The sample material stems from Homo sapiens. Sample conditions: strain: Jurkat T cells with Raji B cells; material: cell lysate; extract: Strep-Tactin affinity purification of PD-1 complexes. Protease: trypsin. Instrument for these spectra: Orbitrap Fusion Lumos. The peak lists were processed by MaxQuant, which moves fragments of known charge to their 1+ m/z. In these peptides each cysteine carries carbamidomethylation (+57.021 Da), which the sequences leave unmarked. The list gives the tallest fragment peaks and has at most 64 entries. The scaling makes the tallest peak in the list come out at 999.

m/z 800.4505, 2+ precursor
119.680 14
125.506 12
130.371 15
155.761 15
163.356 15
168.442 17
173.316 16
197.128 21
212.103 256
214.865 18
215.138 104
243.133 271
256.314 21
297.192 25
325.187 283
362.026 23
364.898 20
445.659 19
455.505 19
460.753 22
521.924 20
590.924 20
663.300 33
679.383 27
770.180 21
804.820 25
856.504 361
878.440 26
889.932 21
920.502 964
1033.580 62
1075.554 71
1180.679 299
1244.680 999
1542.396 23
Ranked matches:
1. ELIPNIPFQM(+15.99)LLR (0.90)
Modifications: oxidation on M10 | Elemental formula: C74H122N18O19S | Calculated monoisotopic mass: 1598.8854 Da | Mass error: +0.6 ppm | Bond coverage: 4 of 12 | Protein: Pyruvate carboxylase, mitochondrial (PC, P11498) | Protein positions: 632-644 | Protein's organism: Homo sapiens | Measured neutral mass: 1598.886 Da | Order taken from the database: E1-L2, P4-N5, P7-R13
Matched peaks:
ion	m/z
y7	920.50
y7^2	460.75
y8	1033.58
y10	1244.68
y11^2	679.38
b2	243.13
y7-CH4SO	856.50
y10-CH4SO	1180.68
a2	215.14
internal PN	212.10
internal IPN	325.19